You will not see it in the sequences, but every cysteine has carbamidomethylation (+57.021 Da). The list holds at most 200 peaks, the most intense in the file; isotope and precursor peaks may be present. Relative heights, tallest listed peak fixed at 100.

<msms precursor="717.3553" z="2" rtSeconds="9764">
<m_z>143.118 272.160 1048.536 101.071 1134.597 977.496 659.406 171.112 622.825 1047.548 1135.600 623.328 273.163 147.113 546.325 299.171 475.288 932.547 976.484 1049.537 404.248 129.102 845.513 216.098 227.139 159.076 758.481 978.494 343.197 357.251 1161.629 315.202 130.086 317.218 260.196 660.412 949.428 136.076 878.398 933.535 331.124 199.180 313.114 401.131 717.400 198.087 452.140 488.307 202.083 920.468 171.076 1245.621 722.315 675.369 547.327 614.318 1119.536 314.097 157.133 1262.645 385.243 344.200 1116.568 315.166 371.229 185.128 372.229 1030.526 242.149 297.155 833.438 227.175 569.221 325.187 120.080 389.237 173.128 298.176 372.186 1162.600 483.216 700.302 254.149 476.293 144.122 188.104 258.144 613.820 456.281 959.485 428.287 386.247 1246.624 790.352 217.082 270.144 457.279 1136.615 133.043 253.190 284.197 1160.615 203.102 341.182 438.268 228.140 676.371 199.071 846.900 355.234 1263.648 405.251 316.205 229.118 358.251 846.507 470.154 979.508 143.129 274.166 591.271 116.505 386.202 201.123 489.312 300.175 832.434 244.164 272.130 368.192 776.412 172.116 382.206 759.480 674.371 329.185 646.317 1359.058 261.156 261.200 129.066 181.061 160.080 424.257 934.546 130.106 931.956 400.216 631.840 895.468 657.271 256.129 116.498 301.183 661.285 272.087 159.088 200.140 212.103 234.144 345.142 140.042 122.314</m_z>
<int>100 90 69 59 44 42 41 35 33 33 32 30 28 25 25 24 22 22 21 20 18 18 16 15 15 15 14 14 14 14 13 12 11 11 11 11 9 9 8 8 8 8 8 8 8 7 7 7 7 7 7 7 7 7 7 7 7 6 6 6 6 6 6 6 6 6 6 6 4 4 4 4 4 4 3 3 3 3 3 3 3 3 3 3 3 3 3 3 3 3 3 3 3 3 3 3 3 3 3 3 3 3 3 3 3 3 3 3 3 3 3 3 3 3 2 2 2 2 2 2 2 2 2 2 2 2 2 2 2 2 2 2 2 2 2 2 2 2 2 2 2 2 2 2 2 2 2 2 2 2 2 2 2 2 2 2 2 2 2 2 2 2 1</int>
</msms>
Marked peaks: 129.102 y1-H2O, 130.086 y1-NH3, 130.106 y1-H2O 13C, 147.113 y1, 202.083 b2, 261.156 y2, 297.155 b3-H2O, 315.166 b3, 372.186 b4, 591.271 y5, 722.315 y6, 878.398 y8, 949.428 y9, 1119.536 y11
Putative IDs: {"NSLGLAGVMTDNNK": "fairly high, 90%"}
Chemical formula: C58H100N18O22S
Mass error: -1.4 ppm
Bonds covered: 9 of 13
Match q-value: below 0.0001
Protein: Protein disulfide-isomerase (TRIADDRAFT_63251, B3RSE4)
Apparently also in the isolation window: GIQSDSSVLAASGIK, charge 2, m/z 716.88; its peaks: 171.112 b2, 260.196 y2, 299.171 b3, 317.218 y3, 386.202 b4, 404.248 y4, 475.288 y5, 546.325 y6, 659.406 y7, 1134.597 y12

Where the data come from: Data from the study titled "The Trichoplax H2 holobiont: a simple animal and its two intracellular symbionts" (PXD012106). Sampled organism(s): Trichoplax sp. H2. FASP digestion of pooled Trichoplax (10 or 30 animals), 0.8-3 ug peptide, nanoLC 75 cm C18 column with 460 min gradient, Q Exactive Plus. The sample: material: whole animals. Digestion was done with trypsin. Fragmentation was done with HCD.